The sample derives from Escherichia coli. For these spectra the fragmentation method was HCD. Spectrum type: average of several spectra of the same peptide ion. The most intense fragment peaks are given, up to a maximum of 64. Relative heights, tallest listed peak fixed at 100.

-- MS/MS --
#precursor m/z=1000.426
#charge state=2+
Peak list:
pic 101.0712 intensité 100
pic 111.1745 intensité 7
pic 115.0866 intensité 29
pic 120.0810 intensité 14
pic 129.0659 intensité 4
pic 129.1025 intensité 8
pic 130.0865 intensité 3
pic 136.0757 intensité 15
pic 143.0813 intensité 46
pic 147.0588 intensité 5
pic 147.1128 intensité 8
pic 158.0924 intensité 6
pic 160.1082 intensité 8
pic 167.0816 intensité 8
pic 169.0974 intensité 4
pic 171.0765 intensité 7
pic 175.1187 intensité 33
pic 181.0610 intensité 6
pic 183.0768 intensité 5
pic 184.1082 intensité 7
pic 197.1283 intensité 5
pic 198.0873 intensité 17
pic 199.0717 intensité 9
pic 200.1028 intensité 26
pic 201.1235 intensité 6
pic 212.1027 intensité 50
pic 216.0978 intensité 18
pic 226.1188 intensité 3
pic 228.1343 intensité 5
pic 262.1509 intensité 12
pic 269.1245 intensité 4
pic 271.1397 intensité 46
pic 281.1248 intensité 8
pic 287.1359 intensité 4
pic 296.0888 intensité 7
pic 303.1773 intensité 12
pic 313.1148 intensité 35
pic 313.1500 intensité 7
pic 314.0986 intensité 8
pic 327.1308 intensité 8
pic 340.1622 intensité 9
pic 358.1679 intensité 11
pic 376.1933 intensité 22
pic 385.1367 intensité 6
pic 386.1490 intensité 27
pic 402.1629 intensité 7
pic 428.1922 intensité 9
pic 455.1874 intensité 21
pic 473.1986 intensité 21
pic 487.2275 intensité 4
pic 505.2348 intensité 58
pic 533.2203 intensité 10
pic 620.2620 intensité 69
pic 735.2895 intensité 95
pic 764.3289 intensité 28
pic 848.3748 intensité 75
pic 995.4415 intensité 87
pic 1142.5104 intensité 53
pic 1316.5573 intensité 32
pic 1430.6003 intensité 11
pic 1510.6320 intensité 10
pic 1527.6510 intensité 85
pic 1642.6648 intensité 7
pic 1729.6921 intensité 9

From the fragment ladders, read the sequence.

Neutral precursor mass: 1998.837 Da, from m/z 1000.426 at charge 2+.

The y ladder begins at 19.018 (water plus a proton) and is read from the C-terminus:
y1 175.1187: +156.1009 = R
y2 262.1509: +87.0322 = S
y3 376.1933: +114.0424 = N
y4 505.2348: +129.0415 = E
y5 620.2620: +115.0272 = D
y6 735.2895: +115.0275 = D
y7 848.3748: +113.0853 = L/I
y8 995.4415: +147.0667 = F
y9 1142.5104: +147.0689 = F
y 1316.5573: +174.0469 = possibly A + C, or S + S (order not shown)
y 1430.6003: +114.0430 = N
y 1527.6510: +97.0507 = P
y 1642.6648: +115.0138 = D
Taking the last y ion from MH+ leaves 357.18 = an unresolved gap

b ions in order from the N-terminus, measured from a proton (1.007):
b2 143.0813: +142.0740 = possibly A + A
b3 271.1397: +128.0584 = Q
b4 358.1679: +87.0282 = S
b5 473.1986: +115.0307 = D

So far the sequence reads <gap 142.0740>QSDPN<gap 174.0469>FFLDDENSR, with masses in place of the unread parts. Any L could be I.

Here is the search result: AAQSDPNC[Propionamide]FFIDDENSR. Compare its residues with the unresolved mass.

AA weighs 142.074, for the gap of 142.0740.
C[Propionamide] weighs 174.046, for the gap of 174.0469.
Total: 1998.838 Da calculated, 1998.837 Da from the precursor.

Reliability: 99%
Peak assignments: {"175.1187": "y1", "262.1509": "y2", "376.1933": "y3", "505.2348": "y4", "620.2620": "y5", "735.2895": "y6", "848.3748": "y7", "995.4415": "y8", "1142.5104": "y9", "1316.5573": "y10", "1430.6003": "y11", "1527.6510": "y12", "764.3289": "y12^2", "1642.6648": "y13", "143.0813": "b2", "271.1397": "b3", "358.1679": "b4", "473.1986": "b5", "158.0924": "y1-NH3", "487.2275": "y4-H2O", "1510.6320": "y12-NH3", "340.1622": "b4-H2O", "455.1874": "b5-H2O", "115.0866": "a2", "184.1082": "internal PN-CO", "198.0873": "internal QS-H2O", "200.1028": "internal AQ", "212.1027": "internal PN", "216.0978": "internal QS", "269.1245": "internal AQS-H2O", "287.1359": "internal AQS", "327.1308": "internal DPN", "386.1490": "internal PNC[Propionamide]", "402.1629": "internal AQSD", "533.2203": "internal PNC[Propionamide]F", "101.0712": "imm(Q)", "120.0810": "imm(F)"}